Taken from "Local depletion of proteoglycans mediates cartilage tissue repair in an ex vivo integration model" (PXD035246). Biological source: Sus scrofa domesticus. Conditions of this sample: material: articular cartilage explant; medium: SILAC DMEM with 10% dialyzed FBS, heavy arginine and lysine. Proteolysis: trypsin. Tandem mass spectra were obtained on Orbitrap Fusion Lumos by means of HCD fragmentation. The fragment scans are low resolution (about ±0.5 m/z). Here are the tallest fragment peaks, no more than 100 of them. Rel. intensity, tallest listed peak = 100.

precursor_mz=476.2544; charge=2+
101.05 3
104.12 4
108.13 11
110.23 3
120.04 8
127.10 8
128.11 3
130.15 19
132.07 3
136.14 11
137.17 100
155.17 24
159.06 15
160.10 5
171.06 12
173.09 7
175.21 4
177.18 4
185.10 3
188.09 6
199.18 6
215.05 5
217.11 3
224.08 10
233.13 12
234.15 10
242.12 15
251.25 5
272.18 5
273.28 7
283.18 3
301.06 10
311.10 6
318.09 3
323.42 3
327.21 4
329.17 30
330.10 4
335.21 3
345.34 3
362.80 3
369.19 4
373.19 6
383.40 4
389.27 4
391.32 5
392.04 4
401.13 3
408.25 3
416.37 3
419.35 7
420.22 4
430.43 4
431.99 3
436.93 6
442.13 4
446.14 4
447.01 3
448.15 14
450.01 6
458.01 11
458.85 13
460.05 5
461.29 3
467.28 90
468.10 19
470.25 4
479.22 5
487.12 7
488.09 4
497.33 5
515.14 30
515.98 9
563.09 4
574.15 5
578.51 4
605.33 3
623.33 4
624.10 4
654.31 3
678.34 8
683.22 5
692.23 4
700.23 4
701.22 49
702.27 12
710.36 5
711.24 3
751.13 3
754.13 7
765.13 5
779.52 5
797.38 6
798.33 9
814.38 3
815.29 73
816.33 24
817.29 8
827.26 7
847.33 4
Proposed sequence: K[Label:13C(6)15N(2)]NWWSSK[Label:13C(6)15N(2)], 0.99
Modifications: a heavy SILAC label on K1 and a heavy SILAC label on K7 | Chemical formula: C32[13C]12H62N8[15N]4O11 | Monoisotopic mass: 950.4945 Da | Error: -0.3 ppm | Backbone bonds with an ion: 6 of 6 | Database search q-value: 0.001
Fragment annotation: 137.17 (y1-H2O), 155.17 (y1), 159.06 (imm. W), 224.08 (y2-H2O), 233.13 (b2-H2O), 242.12 (y2), 329.17 (y3), 467.28 (prec-H2O^2+), 515.14 (y4), 515.98 (y4 iso1), 605.33 (b4-H2O), 623.33 (b4), 692.23 (b5-H2O), 701.22 (y5), 702.27 (y5 iso1), 710.36 (b5), 798.33 (y6-NH3), 815.29 (y6), 816.33 (y6 iso1)